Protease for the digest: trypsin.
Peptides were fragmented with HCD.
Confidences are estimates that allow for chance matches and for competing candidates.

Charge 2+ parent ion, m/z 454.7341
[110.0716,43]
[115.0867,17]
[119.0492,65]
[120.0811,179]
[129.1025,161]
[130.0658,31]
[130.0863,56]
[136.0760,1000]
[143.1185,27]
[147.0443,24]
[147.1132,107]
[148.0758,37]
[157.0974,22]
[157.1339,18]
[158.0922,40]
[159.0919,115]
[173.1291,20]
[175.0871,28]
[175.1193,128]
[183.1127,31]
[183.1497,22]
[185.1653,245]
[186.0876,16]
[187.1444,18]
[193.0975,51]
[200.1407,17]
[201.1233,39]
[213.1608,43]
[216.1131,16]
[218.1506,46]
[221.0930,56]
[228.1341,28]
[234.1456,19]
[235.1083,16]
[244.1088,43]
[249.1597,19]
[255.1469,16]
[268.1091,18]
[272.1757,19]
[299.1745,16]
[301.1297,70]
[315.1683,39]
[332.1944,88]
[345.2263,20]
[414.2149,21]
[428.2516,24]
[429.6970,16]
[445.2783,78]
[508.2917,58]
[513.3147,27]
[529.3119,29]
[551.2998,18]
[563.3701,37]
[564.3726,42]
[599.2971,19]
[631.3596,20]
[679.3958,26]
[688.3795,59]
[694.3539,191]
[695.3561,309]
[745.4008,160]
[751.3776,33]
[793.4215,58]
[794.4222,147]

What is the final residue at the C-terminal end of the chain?
Lysine (K)

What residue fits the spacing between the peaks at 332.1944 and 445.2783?
Observed 113.0839, residue mass 113.0841, matched to leucine or isoleucine (L/I).

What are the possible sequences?
YGGWLNAK
Probability correct: 99%
Competing matches: none

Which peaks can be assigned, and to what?
- y1+, 147.1132
- y2+, 218.1506
- y3+, 332.1944
- y4+, 445.2783
- y5+, 631.3596
- y6+, 688.3795
- y7+, 745.4008
- b2+, 221.0930
- y1-H2O+, 129.1025
- y1-NH3+, 130.0863
- y2-H2O+, 200.1407
- y2-NH3+, 201.1233
- y3-NH3+, 315.1683
- y4-NH3+, 428.2516
- a2+, 193.0975
- NA-CO internal, 158.0922
- NA internal, 186.0876
- GW-CO internal, 216.1131
- LN internal, 228.1341
- GW internal, 244.1088
- LNA internal, 299.1745
- GGW internal, 301.1297
- WLN internal, 414.2149
- imm(Y), 136.0760
- imm(W), 159.0919

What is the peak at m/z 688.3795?
That peak, m/z 688.3795, is y6+: the last 6 residues (GWLNAK), charge 1+.

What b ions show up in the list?
b2.

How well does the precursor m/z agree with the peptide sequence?
Calculated m/z: 454.7349; error: -1.7 ppm.

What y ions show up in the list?
y1, y2, y3, y4, y5, y6 and y7.